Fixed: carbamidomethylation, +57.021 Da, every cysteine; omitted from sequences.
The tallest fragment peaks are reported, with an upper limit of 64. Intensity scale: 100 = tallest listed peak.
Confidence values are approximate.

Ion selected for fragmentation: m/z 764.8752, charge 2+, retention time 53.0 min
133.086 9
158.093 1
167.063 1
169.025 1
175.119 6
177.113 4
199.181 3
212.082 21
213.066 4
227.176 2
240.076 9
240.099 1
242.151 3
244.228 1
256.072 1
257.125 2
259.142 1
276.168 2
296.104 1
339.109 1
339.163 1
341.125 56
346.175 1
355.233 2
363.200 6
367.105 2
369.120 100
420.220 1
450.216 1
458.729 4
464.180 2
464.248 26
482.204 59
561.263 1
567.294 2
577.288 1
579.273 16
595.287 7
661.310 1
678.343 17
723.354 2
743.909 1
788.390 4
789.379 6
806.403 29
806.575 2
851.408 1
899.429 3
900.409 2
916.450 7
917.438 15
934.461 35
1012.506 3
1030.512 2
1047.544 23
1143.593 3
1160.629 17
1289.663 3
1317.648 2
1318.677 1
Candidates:
  [Formyl]-MPPQLQETRMNR | 0.40
Fragment ions: [(158.093, "y1-NH3+"), (175.119, "y1+"), (458.729, "y7-H2O++"), (482.204, "b4+"), (577.288, "b5-H2O+"), (595.287, "b5+"), (723.354, "b6+"), (788.390, "y6-H2O+"), (789.379, "y6-NH3+"), (806.403, "y6+"), (916.450, "y7-H2O+"), (917.438, "y7-NH3+"), (934.461, "y7+"), (1030.512, "y8-NH3+"), (1047.544, "y8+")]

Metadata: Proteolytic enzyme: trypsin. Setup: Q Exactive HF, HCD.